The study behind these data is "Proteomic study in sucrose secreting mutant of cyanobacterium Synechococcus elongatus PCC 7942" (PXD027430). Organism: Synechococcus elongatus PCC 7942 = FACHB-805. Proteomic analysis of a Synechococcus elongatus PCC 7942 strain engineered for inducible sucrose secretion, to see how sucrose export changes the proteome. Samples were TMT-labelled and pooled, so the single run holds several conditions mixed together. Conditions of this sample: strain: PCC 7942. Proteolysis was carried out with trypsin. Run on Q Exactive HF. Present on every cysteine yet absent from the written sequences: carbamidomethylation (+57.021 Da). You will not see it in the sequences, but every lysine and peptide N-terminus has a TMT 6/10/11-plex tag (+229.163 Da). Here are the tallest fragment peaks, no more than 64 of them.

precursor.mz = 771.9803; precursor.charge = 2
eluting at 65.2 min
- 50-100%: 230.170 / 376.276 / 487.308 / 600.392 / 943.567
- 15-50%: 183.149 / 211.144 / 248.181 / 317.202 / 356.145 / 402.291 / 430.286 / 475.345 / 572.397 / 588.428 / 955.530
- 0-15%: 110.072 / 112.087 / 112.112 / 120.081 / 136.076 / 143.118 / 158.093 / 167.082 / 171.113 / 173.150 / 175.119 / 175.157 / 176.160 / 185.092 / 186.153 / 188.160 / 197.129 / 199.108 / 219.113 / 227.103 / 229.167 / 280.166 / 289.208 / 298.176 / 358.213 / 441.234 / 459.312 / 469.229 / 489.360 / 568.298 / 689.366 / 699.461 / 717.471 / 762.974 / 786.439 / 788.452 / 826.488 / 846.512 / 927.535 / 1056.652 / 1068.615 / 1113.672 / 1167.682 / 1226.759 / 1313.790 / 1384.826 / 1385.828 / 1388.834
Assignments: int(LG-CO) 143.118 | int(LG) 171.113 | int(LP-CO) 183.149 | int(PE-CO) 199.108 | int(LP) 211.144 | int(PE) 227.103 | intact tag 230.170 | a1+ 289.208 | b1+ 317.202 | int(PEE) 356.145 | y1+ 376.276 | a2+ 402.291 | b2+ 430.286 | a3+ 459.312 | int(LPEE) 469.229 | y2+ 475.345 | b3+ 487.308 | int(PEEIV) 568.298 | a4+ 572.397 | y3+ 588.428 | b4+ 600.392 | y4-H2O+ 699.461 | y4+ 717.471 | precursor-H2O++ 762.974 | b6+ 826.488 | y5+ 846.512 | a7+ 927.535 | y6+ 943.567 | b7+ 955.530 | y7+ 1056.652 | b8+ 1068.615 | y8+ 1113.672 | b9+ 1167.682 | y9+ 1226.759
Likeliest peptide: SLGLPEEIVK
Match probability: 99%
Molecular formula: C65[13C]8H125N13[15N]2O20
Precursor mass error: +1.7 ppm
Intensity explained: 79%
Backbone bonds with an ion: 9 of 9
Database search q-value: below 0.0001
Neutral mass: 1541.946 Da
Order taken from the database: none